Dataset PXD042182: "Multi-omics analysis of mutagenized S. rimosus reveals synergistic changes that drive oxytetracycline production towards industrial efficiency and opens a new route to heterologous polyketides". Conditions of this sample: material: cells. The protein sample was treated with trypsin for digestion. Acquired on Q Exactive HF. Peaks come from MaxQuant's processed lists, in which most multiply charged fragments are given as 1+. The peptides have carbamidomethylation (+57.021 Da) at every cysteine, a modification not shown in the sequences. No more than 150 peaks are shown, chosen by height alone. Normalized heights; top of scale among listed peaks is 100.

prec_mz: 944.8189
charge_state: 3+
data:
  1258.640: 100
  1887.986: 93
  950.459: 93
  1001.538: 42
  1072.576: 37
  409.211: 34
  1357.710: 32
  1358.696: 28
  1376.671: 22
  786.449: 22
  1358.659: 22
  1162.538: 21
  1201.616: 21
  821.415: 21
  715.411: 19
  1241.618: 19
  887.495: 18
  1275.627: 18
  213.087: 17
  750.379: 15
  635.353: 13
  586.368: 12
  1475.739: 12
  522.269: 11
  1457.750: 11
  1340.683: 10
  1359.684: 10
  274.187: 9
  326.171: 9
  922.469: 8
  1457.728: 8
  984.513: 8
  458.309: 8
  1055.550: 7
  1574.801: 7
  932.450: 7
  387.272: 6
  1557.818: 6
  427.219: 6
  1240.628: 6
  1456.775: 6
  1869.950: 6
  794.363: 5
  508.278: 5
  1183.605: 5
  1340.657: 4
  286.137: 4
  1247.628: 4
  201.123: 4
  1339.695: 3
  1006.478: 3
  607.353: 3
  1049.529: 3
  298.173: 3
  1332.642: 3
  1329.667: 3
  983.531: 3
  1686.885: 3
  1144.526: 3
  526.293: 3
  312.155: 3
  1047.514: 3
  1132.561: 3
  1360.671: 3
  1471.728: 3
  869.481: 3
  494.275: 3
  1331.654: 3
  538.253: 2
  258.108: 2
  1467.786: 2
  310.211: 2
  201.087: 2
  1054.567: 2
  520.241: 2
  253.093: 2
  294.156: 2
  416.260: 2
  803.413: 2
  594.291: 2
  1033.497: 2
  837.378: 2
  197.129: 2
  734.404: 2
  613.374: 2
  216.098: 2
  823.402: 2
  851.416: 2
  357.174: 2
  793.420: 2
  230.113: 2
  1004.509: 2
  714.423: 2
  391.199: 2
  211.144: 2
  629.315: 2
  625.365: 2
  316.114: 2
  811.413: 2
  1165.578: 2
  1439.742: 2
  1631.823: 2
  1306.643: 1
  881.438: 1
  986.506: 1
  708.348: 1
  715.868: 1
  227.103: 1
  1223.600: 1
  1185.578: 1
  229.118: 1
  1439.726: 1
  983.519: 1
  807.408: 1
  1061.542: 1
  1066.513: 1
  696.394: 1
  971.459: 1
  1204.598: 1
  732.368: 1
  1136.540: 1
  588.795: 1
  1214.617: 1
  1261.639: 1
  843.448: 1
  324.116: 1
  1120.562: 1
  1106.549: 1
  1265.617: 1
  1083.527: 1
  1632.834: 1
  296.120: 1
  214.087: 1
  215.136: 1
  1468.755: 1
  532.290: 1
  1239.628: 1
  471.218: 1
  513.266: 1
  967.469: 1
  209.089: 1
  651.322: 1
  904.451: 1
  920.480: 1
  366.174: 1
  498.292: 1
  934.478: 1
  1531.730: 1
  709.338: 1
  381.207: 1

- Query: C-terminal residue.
  The residue is arginine (R).

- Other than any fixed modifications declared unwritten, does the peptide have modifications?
  No, none to report.

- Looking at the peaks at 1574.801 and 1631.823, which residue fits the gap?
  The interval measures 57.022 and matches glycine (G), residue mass 57.021.

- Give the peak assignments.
  274.187 is y2 | 387.272 is y3 | 458.309 is y4 | 586.368 is y5 | 715.411 is y6 | 786.449 is y7 | 887.495 is y8 | 1001.538 is y9 | 1072.576 is y10 | 1201.616 is y11 | 1258.640 is y12 | 1357.710 is y13 | 1456.775 is y14 | 1557.818 is y15 | 294.156 is b3 | 522.269 is b5 | 635.353 is b6 | 750.379 is b7 | 821.415 is b8 | 950.459 is b9 | 1047.514 is b10 | 1162.538 is b11 | 1275.627 is b12 | 1376.671 is b13 | 1475.739 is b14 | 1574.801 is b15 | 1631.823 is b16 | 1223.600 is b24^2+ | 1329.667 is b26^2+ | 869.481 is y8-H2O | 983.531 is y9-H2O | 984.513 is y9-NH3 | 1054.567 is y10-H2O | 1055.550 is y10-NH3 | 1183.605 is y11-H2O | 1240.628 is y12-H2O | 1241.618 is y12-NH3 | 1339.695 is y13-H2O | 1340.683 is y13-NH3 | 1439.742 is y14-NH3 | 1261.639 is y24-NH3^2+ | 732.368 is b7-H2O | 803.413 is b8-H2O | 932.450 is b9-H2O | 1144.526 is b11-H2O | 629.315 is b12-H2O^2+ | 1358.659 is b13-H2O | 1457.728 is b14-H2O | 807.408 is b16-H2O^2+ | 494.275 is a5 | 607.353 is a6 | 793.420 is a8 | 922.469 is a9 | 1247.628 is a12 | 201.087 is internal AE | 201.123 is internal TV | 213.087 is internal PD | 216.098 is internal NT | 227.103 is internal EP | 229.118 is internal DL | 230.113 is internal EQ-CO | 253.093 is internal HD | 258.108 is internal EQ | 316.114 is internal DAE | 326.171 is internal PDL | 427.219 is internal PDLT | 1632.834 is b16 isotope

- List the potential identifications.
    GVHDLLDAEPDLTVVGEANTAEQALVR (prob. 99%)

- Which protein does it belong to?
  Transcriptional regulatory protein DevR (DosR) (devR6, A0ABY3ZCD7), residues 28 to 54.

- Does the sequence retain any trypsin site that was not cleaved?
  No, none.

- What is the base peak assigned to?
  You are looking at y12 at m/z 1258.640, which corresponds to the last 12 residues (GEANTAEQALVR), charge 1+.

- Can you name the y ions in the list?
  y2, y3, y4, y5, y6, y7, y8, y9, y10, y11, y12, y13, y14 and y15.